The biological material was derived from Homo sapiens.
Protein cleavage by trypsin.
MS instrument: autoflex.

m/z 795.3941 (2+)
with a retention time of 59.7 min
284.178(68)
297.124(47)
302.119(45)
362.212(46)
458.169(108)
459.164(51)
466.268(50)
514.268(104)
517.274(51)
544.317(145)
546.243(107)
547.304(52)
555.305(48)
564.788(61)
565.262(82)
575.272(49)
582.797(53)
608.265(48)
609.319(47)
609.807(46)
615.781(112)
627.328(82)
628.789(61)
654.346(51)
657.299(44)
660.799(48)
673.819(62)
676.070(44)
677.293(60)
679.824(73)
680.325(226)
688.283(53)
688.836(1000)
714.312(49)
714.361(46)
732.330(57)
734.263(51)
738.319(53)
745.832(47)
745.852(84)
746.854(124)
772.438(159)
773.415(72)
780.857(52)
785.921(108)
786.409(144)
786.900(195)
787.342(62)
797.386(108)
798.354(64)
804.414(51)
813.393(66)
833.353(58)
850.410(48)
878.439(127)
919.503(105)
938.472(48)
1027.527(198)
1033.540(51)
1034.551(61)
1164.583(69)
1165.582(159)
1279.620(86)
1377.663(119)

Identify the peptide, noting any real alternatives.
VNPDMNFEVFIHK
P(correct): 0.99

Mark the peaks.
458.169 int. NPDM, 517.274 y8^2, 544.317 y4, 582.797 y9^2, 679.824 y11-18^2, 680.325 y11-17^2, 688.836 y11^2, 745.852 y12^2, 772.438 y6, 919.503 y7, 1033.540 y8, 1034.551 y8 iso1, 1164.583 y9, 1279.620 y10

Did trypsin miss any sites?
Zero missed sites.